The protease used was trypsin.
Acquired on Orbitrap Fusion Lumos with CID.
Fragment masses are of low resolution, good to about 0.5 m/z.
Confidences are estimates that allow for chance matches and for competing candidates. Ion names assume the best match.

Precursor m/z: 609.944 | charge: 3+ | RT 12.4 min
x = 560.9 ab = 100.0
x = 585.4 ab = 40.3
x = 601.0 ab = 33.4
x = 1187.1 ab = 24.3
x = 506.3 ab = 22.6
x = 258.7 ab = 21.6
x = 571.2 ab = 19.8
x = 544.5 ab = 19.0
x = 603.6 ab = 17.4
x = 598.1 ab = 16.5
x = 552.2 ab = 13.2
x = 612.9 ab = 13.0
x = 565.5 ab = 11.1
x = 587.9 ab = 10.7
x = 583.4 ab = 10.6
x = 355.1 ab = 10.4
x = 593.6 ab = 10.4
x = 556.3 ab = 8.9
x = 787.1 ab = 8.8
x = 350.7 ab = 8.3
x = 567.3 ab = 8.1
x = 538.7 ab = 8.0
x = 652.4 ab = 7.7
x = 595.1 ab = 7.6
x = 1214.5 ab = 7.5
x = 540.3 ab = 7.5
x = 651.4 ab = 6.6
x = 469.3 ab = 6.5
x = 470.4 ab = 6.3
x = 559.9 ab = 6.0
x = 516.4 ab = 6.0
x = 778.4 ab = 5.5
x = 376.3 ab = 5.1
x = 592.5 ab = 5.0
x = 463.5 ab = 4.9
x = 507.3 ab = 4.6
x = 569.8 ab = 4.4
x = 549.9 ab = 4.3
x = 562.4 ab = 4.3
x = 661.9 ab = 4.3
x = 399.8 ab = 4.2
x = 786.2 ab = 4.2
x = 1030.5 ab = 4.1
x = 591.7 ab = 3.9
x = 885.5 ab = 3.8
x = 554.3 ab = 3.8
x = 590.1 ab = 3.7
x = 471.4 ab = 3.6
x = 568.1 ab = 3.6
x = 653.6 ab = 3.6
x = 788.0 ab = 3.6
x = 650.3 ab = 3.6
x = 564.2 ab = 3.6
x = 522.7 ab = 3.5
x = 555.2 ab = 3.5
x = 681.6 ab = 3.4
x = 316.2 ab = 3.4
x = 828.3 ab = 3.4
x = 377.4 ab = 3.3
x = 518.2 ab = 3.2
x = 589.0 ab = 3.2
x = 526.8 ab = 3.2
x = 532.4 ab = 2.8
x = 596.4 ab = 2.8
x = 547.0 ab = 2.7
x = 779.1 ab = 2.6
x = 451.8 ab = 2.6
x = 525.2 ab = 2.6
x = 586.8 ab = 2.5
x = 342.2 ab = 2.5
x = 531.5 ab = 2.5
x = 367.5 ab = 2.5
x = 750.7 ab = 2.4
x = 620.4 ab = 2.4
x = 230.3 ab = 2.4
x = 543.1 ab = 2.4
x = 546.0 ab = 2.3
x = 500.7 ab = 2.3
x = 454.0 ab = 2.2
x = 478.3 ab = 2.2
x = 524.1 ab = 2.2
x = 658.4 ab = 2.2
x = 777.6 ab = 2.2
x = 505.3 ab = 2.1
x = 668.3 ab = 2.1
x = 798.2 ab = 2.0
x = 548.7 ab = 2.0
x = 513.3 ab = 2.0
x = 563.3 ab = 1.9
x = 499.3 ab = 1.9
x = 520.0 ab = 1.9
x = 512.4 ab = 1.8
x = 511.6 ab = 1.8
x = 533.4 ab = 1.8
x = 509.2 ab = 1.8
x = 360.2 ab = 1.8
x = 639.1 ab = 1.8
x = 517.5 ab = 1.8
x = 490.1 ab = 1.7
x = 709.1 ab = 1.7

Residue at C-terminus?
Arginine (R)

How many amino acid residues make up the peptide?
Number of residues: 13.

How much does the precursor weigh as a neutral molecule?
From (m/z − 1.00728) × 3 we get 1826.810 Da.

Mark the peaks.
258.7 = y4 2+; 798.2 = y6; 399.8 = y6 2+; 500.7 = y8 2+; 661.9 = y11 2+; 506.3 = b2; 612.9 = y11-H3PO4 2+; 585.4 = b3-H2O; 1214.5 = b9-H3PO4; 778.4 = b12-H3PO4 2+; 478.3 = a2; 350.7 = y6-H3PO4 2+ or b4 2+; 507.3 = b2 isotope

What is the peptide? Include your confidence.
* (+229.16)-FEPPQSDS(+79.97)DGQRR (prob. 90%)
* (+229.16)-FEPPQS(+79.97)DSDGQRR (prob. 10%)

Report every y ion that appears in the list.
y4, y6, y8 and y11.

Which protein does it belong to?
U2 snRNP-associated SURP motif-containing protein (U2SURP, O15042), residues 231 to 243.

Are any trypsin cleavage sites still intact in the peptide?
Yes; the enzyme missed 1, after R12.

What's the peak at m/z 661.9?
The identity of the m/z 661.9 peak is y11 2+: the last 11 residues (PPQSDSDGQRR), charge 2+.